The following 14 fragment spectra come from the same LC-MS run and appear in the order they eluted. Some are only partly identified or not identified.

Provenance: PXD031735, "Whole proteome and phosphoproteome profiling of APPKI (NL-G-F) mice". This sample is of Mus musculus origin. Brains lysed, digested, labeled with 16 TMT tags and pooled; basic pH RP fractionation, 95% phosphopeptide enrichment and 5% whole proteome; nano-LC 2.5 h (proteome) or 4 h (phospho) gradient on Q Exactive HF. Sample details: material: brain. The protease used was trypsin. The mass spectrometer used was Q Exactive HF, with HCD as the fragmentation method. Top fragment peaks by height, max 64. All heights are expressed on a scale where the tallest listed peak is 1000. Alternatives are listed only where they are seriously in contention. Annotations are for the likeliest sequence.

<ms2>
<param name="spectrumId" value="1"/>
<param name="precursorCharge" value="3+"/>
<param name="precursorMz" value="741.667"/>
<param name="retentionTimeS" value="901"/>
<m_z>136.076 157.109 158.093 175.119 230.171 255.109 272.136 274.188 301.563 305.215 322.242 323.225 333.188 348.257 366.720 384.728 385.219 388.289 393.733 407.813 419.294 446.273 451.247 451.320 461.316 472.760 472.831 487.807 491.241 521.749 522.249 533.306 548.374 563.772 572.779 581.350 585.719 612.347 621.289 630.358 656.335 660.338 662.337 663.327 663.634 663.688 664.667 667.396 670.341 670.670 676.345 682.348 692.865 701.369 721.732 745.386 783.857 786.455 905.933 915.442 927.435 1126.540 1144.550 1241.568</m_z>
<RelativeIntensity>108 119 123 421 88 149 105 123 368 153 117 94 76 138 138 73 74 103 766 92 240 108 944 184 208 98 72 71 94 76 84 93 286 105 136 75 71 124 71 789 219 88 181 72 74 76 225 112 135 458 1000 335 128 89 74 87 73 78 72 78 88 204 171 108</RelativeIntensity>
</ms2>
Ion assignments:
175.119  y1
333.188  y3
446.273  y4
533.306  y5
630.358  y6
786.455  y7
393.733  y7(2+)
451.247  y8(2+)
461.316  b1
157.109  y1-H2O
158.093  y1-NH3
612.347  y6-H2O
384.728  y7-H2O(2+)
385.219  y7-NH3(2+)
581.350  b2-NH3
667.396  b3-H2O
305.215  cleaved tag
Candidates:
#1 [TMTpro]-RHSS[Phospho]GS[Phospho]MDDRPSISAR, probability 30%
#2 [TMTpro]-RHS[Phospho]S[Phospho]GSMDDRPSISAR, probability 30%
#3 [TMTpro]-RHS[Phospho]SGS[Phospho]MDDRPSISAR, probability 30%
Species: Mus musculus

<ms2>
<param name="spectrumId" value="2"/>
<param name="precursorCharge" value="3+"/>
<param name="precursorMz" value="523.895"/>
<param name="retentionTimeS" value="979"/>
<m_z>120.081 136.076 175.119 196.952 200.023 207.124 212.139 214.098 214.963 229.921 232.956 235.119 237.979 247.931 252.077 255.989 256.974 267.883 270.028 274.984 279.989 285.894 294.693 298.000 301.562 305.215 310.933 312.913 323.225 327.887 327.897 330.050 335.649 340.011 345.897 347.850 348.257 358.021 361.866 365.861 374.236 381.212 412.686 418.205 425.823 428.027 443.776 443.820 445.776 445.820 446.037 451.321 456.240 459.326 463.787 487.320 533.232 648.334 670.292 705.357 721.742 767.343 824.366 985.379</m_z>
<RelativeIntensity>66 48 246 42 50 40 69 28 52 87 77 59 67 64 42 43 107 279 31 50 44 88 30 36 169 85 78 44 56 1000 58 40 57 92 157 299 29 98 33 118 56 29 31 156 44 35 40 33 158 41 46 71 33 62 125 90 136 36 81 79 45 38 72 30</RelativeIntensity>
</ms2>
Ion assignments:
175.119  y1
418.205  y3
533.232  y4
670.292  y5
335.649  y5(2+)
767.343  y6
824.366  y7
412.686  y7(2+)
985.379  y8
487.320  b2-H3PO4
648.334  b3-H3PO4
705.357  b4-H3PO4
305.215  cleaved tag
Candidates:
#1 [+304.2071]-S[+79.9663]IC[+58.0055]GPHDQDR, probability 90%
Species: Mus musculus

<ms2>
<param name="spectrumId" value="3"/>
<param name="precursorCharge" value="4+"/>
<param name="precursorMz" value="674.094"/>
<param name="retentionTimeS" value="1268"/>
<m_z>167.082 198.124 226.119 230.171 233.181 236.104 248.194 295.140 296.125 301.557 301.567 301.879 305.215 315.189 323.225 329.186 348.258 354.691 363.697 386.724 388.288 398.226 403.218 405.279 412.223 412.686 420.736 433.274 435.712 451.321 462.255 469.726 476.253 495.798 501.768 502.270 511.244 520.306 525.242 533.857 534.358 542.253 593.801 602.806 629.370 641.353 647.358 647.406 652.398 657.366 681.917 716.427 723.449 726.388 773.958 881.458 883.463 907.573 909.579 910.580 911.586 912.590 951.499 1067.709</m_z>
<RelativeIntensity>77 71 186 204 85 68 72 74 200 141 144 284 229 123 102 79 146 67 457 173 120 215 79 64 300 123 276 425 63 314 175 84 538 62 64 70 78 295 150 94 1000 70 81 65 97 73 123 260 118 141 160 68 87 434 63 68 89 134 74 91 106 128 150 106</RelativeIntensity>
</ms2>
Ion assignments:
451.321  y1
1067.709  y4
534.358  y4(2+)
647.406  y6(2+)
433.274  b1
520.306  b2
657.366  b3
329.186  b3(2+)
412.686  b4(2+)
525.242  b6(2+)
681.917  y7-H3PO4(2+)
773.958  y9-H3PO4(2+)
726.388  b4-H3PO4
363.697  b4-H3PO4(2+)
412.223  b5-H3PO4(2+)
951.499  b6-H3PO4
476.253  b6-H3PO4(2+)
405.279  a1
629.370  a3
198.124  int PQ-CO
226.119  int PQ
305.215  cleaved tag
Candidates:
#1 [TMTpro]-QSHS[Phospho]PQPSS[Phospho]PEPSK[TMTpro]K[TMTpro], probability 95%
Mods: a TMTpro tag on the N-terminus, phosphorylation on S4, phosphorylation on S9, a TMTpro tag on K14 and a TMTpro tag on K15
Elemental formula: C92[13C]21H186N24[15N]6O40P2
Species: Mus musculus

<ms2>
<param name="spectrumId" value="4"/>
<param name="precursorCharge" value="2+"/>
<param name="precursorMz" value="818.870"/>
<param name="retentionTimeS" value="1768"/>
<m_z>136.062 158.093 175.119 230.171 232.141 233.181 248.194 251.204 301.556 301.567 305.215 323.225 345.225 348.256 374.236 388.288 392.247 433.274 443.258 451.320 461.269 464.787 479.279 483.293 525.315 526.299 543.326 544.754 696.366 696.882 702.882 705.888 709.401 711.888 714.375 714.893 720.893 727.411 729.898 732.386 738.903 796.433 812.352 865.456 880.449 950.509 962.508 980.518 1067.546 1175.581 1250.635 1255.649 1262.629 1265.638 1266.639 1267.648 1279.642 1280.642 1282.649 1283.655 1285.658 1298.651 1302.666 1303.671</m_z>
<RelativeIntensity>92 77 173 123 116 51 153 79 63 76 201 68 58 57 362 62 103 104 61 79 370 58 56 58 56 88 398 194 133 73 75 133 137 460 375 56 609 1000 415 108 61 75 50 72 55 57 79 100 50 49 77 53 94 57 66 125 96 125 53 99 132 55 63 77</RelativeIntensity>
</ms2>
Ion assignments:
175.119  y1
232.141  y2
345.225  y3
543.326  y5
727.411  y7
392.247  b1
158.093  y1-NH3
525.315  y5-H2O
526.299  y5-NH3
709.401  y7-H2O
796.433  y8-H3PO4
980.518  y10-H3PO4
461.269  b2-H3PO4
812.352  b5-H3PO4
305.215  cleaved tag
Candidates:
#1 [TMTpro]-SS[Phospho]PSS[Phospho]PSPTLGR, probability 40%
#2 [TMTpro]-S[Phospho]SPSS[Phospho]PSPTLGR, probability 30%
#3 [TMTpro]-SS[Phospho]PSSPS[Phospho]PTLGR, probability 10%
#4 [TMTpro]-S[Phospho]SPSSPS[Phospho]PTLGR, probability 5%
Species: Mus musculus

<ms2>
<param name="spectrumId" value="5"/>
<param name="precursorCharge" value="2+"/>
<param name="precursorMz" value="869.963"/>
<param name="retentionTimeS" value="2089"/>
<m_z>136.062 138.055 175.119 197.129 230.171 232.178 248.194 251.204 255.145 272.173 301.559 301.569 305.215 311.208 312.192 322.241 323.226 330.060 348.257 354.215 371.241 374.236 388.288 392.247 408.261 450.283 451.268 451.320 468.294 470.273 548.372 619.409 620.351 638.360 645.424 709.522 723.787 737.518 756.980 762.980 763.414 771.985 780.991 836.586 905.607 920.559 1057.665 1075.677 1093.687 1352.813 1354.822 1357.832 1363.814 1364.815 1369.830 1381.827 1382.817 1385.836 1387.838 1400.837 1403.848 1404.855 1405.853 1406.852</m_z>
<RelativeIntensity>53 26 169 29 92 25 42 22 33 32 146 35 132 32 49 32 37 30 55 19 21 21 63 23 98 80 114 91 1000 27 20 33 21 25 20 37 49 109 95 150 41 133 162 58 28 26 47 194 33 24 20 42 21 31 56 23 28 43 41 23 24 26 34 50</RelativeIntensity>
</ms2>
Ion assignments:
175.119  y1
371.241  y3
468.294  y4
737.518  b1
836.586  b2
354.215  y3-NH3
450.283  y4-H2O
451.268  y4-NH3
638.360  y6-H3PO4
905.607  b3-H3PO4
709.522  a1
305.215  cleaved tag
Candidates:
#1 [TMTpro]-K[TMTpro]VS[Phospho]ST[Phospho]PPVR, probability 80%
#2 [TMTpro]-K[TMTpro]VS[Phospho]S[Phospho]TPPVR, probability 15%
Species: Mus musculus

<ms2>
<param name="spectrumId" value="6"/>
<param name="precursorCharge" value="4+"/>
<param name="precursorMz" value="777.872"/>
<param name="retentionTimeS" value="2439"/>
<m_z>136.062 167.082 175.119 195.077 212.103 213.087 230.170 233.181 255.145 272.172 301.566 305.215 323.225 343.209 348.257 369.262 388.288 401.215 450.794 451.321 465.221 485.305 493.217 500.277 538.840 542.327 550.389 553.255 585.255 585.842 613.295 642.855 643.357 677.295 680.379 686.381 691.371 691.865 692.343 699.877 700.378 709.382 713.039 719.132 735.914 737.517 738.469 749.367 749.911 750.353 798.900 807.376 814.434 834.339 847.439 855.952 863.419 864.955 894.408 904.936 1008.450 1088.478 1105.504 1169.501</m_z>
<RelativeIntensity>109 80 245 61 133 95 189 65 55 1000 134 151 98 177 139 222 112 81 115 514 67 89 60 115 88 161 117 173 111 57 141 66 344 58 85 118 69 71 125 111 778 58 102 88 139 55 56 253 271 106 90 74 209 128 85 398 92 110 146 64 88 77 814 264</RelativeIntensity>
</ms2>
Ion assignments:
175.119  y1
272.172  y2
401.215  y3
677.295  y5
1169.501  y10
585.255  y10(2+)
737.517  b1
369.262  b1(2+)
450.794  b2(2+)
692.343  b6(2+)
749.367  b7(2+)
798.900  b8(2+)
863.419  b9(2+)
255.145  y2-NH3
613.295  y5-CH4SO
750.353  y6-CH4SO
807.376  y7-CH4SO
894.408  y8-CH4SO
1008.450  y9-CH4SO
1105.504  y10-CH4SO
553.255  y10-CH4SO(2+)
485.305  b3-H3PO4(2+)
542.327  b4-H3PO4(2+)
585.842  b5-H3PO4(2+)
643.357  b6-H3PO4(2+)
700.378  b7-H3PO4(2+)
749.911  b8-H3PO4(2+)
814.434  b9-H3PO4(2+)
864.955  b10-H3PO4(2+)
904.936  b10-H2O(2+)
212.103  int PN
493.217  int PNSGH
305.215  cleaved tag
Candidates:
#1 [TMTpro]-K[TMTpro]YS[Phospho]NSDNVETIPNSGHM[Oxidation]EEPR, probability 98%
Mods: a TMTpro tag on the N-terminus, a TMTpro tag on K1, phosphorylation on S3 and oxidation on M17
Elemental formula: C115[13C]14H205N32[15N]4O48PS
Species: Mus musculus

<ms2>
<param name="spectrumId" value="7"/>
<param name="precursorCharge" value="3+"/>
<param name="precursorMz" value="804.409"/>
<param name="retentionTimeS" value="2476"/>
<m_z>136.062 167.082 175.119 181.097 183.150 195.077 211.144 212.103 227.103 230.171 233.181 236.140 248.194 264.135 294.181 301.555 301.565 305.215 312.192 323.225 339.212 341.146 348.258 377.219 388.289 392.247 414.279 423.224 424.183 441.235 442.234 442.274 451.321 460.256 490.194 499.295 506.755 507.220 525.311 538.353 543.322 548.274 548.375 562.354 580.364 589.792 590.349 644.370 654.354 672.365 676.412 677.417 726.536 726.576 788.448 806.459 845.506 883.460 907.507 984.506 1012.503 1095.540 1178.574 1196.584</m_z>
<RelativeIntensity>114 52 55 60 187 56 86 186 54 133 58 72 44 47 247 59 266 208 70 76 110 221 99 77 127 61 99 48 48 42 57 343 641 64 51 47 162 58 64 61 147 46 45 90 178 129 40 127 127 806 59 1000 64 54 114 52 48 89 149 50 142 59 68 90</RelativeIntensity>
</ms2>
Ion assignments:
451.321  y1
580.364  y2
677.417  y3
339.212  y3(2+)
806.459  y4
907.507  y5
442.274  b1
543.322  b2
672.365  b3
883.460  b5
442.234  b5(2+)
1012.503  b6
506.755  b6(2+)
562.354  y2-H2O
788.448  y4-H2O
525.311  b2-H2O
654.354  b3-H2O
1095.540  b7-H3PO4
548.274  b7-H3PO4(2+)
1196.584  b8-H3PO4
414.279  a1
644.370  a3
984.506  a6
183.150  int PL-CO
211.144  int PL
212.103  int PN
227.103  int EP
294.181  int TPL-H2O
312.192  int TPL
341.146  int EPN
441.235  int PLTE
305.215  cleaved tag
Candidates:
#1 [TMTpro]-HTEPNET[Phospho]TPLTEPEK[TMTpro], probability 75%
#2 [TMTpro]-HTEPNETT[Phospho]PLTEPEK[TMTpro], probability 25%
Species: Mus musculus

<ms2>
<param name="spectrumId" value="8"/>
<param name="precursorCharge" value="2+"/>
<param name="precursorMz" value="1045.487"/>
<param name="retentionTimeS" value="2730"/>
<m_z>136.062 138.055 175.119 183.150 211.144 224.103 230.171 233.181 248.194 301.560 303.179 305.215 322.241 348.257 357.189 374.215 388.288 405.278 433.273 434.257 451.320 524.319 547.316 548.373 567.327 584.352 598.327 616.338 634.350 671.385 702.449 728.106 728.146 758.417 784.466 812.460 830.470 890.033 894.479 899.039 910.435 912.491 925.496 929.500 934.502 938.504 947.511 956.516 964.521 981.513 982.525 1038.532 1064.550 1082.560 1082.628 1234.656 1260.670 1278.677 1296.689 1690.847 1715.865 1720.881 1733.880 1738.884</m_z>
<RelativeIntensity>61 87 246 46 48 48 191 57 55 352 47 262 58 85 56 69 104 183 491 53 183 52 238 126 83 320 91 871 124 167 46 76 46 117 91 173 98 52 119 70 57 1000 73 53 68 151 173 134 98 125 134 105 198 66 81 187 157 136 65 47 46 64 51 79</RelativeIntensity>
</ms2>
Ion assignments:
175.119  y1
303.179  y2
374.215  y3
584.352  y5
671.385  y6
758.417  y7
912.491  y9
433.273  b1
547.316  b2
910.435  b5
357.189  y3-NH3
567.327  y5-NH3
894.479  y9-H2O
981.513  y10-H3PO4
1082.560  y11-H3PO4
1278.677  y13-H3PO4
616.338  b3-H3PO4
812.460  b5-H3PO4
405.278  a1
183.150  int PL-CO
211.144  int PL
305.215  cleaved tag
Candidates:
#1 [TMTpro]-QNS[Phospho]PVTS[Phospho]PGSSPLAQR, probability 98%
Mods: a TMTpro tag on the N-terminus, phosphorylation on S3 and phosphorylation on S7
Elemental formula: C75[13C]7H139N23[15N]2O34P2
Species: Mus musculus

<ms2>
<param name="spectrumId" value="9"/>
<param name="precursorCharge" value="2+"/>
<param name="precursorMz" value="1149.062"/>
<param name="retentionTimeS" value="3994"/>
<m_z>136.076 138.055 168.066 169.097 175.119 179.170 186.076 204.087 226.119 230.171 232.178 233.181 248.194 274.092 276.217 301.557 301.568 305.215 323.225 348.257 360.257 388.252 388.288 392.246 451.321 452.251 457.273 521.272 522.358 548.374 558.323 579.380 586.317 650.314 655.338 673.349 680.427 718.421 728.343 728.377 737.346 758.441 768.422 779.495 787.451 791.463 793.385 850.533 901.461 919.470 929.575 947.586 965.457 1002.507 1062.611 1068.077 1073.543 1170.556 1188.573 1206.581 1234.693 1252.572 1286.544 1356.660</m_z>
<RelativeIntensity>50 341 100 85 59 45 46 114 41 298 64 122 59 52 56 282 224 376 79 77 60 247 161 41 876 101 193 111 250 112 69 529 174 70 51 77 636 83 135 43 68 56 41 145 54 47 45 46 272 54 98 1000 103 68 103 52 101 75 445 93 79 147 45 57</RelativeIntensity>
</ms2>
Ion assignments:
451.321  y1
522.358  y2
579.380  y3
680.427  y4
779.495  y5
850.533  y6
947.586  y7
1062.611  y8
1234.693  y10
452.251  b1
929.575  y7-H2O
558.323  y9-H2O(2+)
521.272  b2-H3PO4
650.314  b3-H3PO4
737.346  b4-H3PO4
965.457  b6-H3PO4
1252.572  b9-H3PO4
1286.544  b9-CH4SO
169.097  int PA
305.215  cleaved tag
Candidates:
#1 [TMTpro]-M[Oxidation]S[Phospho]ESLDTADPAVTGAK[TMTpro], probability 85%
#2 [TMTpro]-M[Oxidation]SES[Phospho]LDTADPAVTGAK[TMTpro], probability 15%
Mods: a TMTpro tag on the N-terminus, oxidation on M1, phosphorylation on S2 and a TMTpro tag on K16
Elemental formula: C81[13C]14H160N19[15N]4O37PS
Species: Mus musculus

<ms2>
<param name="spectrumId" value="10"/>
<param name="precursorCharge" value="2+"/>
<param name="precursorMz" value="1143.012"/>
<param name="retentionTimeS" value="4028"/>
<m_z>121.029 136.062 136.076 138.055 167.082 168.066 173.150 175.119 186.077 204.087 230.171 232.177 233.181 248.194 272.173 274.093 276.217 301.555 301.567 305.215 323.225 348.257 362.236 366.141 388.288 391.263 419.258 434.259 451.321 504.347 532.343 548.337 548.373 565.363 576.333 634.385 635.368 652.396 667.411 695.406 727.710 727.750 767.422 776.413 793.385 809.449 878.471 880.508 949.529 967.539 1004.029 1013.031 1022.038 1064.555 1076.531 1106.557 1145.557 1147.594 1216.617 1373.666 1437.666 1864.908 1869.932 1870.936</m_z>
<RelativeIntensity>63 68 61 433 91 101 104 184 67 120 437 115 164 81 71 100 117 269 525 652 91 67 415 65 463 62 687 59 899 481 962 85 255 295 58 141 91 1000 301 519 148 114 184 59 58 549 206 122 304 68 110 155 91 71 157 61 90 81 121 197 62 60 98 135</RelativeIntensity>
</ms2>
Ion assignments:
451.321  y1
565.363  y2
652.396  y3
767.422  y4
880.508  y5
362.236  b1
419.258  b2
532.343  b3
695.406  b4
809.449  b5
548.337  y2-NH3
634.385  y3-H2O
635.368  y3-NH3
949.529  y6-H3PO4
1064.555  y7-H3PO4
878.471  b6-H3PO4
391.263  a2
504.347  a3
667.411  a4
136.076  imm. Y
305.215  cleaved tag
Candidates:
#1 [TMTpro]-GGLYNS[Phospho]M[Oxidation]DS[Phospho]LDSNK[TMTpro], probability 99%
Mods: a TMTpro tag on the N-terminus, phosphorylation on S6, oxidation on M7, phosphorylation on S9 and a TMTpro tag on K14
Elemental formula: C77[13C]14H149N19[15N]4O38P2S
Species: Mus musculus

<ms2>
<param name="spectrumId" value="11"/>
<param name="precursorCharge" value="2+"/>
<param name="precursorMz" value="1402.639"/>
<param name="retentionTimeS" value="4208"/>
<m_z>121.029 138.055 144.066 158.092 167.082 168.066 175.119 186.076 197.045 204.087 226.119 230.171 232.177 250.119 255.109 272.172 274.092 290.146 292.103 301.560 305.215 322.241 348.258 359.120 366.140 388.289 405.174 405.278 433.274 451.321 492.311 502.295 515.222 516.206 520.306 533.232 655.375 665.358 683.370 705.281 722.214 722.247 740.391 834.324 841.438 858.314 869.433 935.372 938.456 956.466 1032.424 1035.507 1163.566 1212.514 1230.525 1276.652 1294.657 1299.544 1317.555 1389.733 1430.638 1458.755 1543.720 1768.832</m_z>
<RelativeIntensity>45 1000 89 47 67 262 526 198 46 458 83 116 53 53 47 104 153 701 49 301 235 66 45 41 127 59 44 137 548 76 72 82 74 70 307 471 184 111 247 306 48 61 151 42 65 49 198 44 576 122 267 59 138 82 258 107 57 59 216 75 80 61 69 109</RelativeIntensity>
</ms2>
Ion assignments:
175.119  y1
290.146  y2
405.174  y3
533.232  y4
705.281  y6
834.324  y7
935.372  y8
1032.424  y9
1230.525  y11
1317.555  y12
1430.638  y13
1543.720  y14
1768.832  y16
433.274  b1
520.306  b2
683.370  b3
740.391  b4
869.433  b5
158.092  y1-NH3
515.222  y4-H2O
516.206  y4-NH3
1212.514  y11-H2O
1299.544  y12-H2O
502.295  b2-H2O
665.358  b3-H2O
938.456  b6-H3PO4
1035.507  b7-H3PO4
1163.566  b8-H3PO4
1276.652  b9-H3PO4
1389.733  b10-H3PO4
405.278  a1
492.311  a2
655.375  a3
841.438  a5
226.119  int PQ
359.120  int DQD
305.215  cleaved tag
Candidates:
#1 [TMTpro]-QSYGES[Phospho]PQLLSPTPTEGDQDDR, probability 99%
Mods: a TMTpro tag on the N-terminus and phosphorylation on S6
Elemental formula: C108[13C]7H180N29[15N]2O48P

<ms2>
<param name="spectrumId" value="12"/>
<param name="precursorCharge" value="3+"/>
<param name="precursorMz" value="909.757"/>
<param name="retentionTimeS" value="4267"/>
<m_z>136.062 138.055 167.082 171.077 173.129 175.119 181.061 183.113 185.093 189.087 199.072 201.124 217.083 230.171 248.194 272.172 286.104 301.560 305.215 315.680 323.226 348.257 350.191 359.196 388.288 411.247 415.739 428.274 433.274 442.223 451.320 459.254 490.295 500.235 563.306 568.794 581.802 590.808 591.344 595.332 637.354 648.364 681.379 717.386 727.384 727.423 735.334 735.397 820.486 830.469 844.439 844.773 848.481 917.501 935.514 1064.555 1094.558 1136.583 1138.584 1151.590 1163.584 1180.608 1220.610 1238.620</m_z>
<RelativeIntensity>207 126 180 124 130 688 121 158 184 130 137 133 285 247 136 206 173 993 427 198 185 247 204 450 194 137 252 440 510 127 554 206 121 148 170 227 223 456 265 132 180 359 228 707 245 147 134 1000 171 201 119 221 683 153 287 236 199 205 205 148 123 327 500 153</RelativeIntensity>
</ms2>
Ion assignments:
175.119  y1
428.274  y3
433.274  b1
490.295  b2
591.344  b3
648.364  b4
735.397  b5
848.481  b6
935.514  b7
1064.555  b8
1151.590  b9
1238.620  b10
411.247  y3-NH3
717.386  b5-H2O
830.469  b6-H2O
917.501  b7-H2O
1220.610  b10-H2O
820.486  a6
359.196  int TGSL
305.215  cleaved tag
Candidates:
#1 [TMTpro]-QGTGSLSESSIPSIS[Phospho]DTST[Phospho]PRR, probability 20%
#2 [TMTpro]-QGTGSLSESSIPSISDTS[Phospho]T[Phospho]PRR, probability 20%
#3 [TMTpro]-QGTGSLSESSIPSISDT[Phospho]ST[Phospho]PRR, probability 15%
#4 [TMTpro]-QGTGSLSESSIPS[Phospho]ISDTST[Phospho]PRR, probability 10%
#5 anything else, probability 35%

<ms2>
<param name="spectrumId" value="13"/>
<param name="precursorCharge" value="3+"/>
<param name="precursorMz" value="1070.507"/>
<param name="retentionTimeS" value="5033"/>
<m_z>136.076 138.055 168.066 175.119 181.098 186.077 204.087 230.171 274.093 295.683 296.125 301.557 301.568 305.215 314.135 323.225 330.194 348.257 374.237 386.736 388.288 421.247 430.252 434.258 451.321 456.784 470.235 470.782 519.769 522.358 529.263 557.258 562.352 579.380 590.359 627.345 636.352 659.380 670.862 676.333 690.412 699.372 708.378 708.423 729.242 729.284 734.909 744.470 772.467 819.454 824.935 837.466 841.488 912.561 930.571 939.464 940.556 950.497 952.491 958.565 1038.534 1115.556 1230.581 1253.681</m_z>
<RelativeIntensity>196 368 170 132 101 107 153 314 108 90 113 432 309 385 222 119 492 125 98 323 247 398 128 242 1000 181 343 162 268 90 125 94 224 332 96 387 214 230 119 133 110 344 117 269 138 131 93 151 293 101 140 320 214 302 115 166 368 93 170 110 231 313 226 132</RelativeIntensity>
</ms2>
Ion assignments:
451.321  y1
579.380  y2
708.423  y3
837.466  y4
952.491  y5
1115.556  y6
1230.581  y7
434.258  b1
590.359  b2
295.683  b2(2+)
562.352  y2-NH3
690.412  y3-H2O
819.454  y4-H2O
659.380  b3-H3PO4
330.194  b3-H3PO4(2+)
772.467  b4-H3PO4
386.736  b4-H3PO4(2+)
939.464  b5-H2O
430.252  b5-H3PO4(2+)
470.235  b5-H2O(2+)
958.565  b6-H3PO4
1038.534  b6-H2O
519.769  b6-H2O(2+)
636.352  b9-H3PO4(2+)
676.333  b9-H2O(2+)
708.378  b11-H3PO4(2+)
296.125  int PTD-H2O
314.135  int PTD
557.258  int PTDSGV
136.076  imm. Y
305.215  cleaved tag
Candidates:
#1 [TMTpro]-ERS[Phospho]LSVPTDSGVTS[Phospho]VDYDEEQK[TMTpro], probability 35%
#2 [TMTpro]-ERS[Phospho]LSVPTDSGVT[Phospho]SVDYDEEQK[TMTpro], probability 25%
#3 [TMTpro]-ERS[Phospho]LS[Phospho]VPTDSGVTSVDYDEEQK[TMTpro], probability 20%
#4 anything else, probability 20%
Species: Mus musculus

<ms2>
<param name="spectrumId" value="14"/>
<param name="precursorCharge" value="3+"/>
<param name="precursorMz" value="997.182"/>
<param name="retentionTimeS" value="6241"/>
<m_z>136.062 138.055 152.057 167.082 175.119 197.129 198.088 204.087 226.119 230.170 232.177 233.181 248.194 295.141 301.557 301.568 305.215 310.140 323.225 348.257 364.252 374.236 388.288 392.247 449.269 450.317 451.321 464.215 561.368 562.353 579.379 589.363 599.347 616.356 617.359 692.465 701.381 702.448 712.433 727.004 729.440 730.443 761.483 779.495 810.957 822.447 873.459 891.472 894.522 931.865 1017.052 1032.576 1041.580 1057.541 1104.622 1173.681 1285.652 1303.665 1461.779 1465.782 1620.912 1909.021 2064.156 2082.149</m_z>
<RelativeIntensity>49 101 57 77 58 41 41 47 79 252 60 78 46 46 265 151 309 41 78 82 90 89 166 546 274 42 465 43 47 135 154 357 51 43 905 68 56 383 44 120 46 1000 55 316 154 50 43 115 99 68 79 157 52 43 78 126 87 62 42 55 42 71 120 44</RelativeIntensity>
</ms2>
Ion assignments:
451.321  y1
579.379  y2
692.465  y3
779.495  y4
894.522  y5
392.247  b1
449.269  b2
617.359  b4
730.443  b5
561.368  y2-H2O
562.353  y2-NH3
761.483  y4-H2O
1173.681  y8-H3PO4
891.472  y13-H3PO4(2+)
599.347  b4-H2O
712.433  b5-H2O
1620.912  b14-H3PO4
810.957  b14-H3PO4(2+)
364.252  a1
589.363  a4
702.448  a5
226.119  int GPA
305.215  cleaved tag
Candidates:
#1 [TMTpro]-SGPALPPEGTLARS[Phospho]PS[Phospho]IDSIQK[TMTpro], probability 95%
Mods: a TMTpro tag on the N-terminus, phosphorylation on S14, phosphorylation on S16 and a TMTpro tag on K22
Elemental formula: C112[13C]14H213N29[15N]4O45P2
Species: Mus musculus